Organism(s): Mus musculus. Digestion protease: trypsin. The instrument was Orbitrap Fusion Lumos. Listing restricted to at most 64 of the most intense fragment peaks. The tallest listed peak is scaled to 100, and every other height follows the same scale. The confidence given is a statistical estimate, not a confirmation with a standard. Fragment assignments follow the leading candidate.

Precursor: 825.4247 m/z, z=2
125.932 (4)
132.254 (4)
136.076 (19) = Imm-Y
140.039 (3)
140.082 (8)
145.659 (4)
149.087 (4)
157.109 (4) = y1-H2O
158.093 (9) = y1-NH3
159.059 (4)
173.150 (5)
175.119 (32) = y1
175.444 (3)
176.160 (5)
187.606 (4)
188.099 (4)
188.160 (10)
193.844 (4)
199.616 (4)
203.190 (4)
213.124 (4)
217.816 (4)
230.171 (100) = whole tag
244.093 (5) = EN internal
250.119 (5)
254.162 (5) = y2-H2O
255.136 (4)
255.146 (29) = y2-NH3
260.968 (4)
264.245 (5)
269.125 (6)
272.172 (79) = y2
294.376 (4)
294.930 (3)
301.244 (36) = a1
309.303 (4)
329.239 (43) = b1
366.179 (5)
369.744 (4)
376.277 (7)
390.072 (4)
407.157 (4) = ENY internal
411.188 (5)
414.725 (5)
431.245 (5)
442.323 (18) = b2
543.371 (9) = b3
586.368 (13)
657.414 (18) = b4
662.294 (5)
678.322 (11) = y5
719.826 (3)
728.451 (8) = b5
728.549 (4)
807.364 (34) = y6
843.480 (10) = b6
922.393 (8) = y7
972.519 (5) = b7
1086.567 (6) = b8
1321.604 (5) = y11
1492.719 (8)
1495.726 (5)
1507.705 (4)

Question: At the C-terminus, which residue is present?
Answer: R (arginine).

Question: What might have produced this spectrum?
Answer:
1. (+229.16)-VITNAN(+0.98)ENYEPR (confidence 99%)